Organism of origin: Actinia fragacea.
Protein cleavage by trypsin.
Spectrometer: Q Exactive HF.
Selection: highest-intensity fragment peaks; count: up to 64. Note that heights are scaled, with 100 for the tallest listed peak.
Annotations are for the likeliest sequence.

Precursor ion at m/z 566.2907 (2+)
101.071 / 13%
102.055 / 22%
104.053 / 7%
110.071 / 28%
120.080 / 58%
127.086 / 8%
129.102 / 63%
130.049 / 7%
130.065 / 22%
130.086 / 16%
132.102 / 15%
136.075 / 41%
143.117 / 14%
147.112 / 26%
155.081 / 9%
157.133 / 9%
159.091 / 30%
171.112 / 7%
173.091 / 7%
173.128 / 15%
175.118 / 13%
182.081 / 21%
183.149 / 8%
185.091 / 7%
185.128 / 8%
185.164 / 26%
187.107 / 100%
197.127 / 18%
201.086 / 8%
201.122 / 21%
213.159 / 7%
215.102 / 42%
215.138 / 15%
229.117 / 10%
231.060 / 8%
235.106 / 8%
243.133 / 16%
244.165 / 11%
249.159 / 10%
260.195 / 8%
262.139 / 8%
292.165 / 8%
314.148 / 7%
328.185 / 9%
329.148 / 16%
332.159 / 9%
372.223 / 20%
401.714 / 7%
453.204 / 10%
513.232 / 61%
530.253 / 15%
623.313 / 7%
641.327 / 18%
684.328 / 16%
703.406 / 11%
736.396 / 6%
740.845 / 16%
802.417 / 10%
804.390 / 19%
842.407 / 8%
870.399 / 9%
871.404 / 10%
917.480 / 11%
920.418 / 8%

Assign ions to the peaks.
[(182.081, "y1"), (329.148, "y2"), (513.232, "y4"), (641.327, "y5"), (804.390, "y6"), (917.480, "y7"), (215.102, "b2"), (328.185, "b3"), (623.313, "y5-H2O"), (187.107, "a2"), (314.148, "PSF-H2O internal"), (332.159, "PSF internal"), (120.080, "imm. F"), (136.075, "imm. Y")]

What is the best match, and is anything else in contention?
DVIYKPSFY 99%

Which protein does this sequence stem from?
EGF and laminin G domain-containing protein-like (LOC116295432, A0A6P8HRT5, Actinia tenebrosa), residues 502 to 510.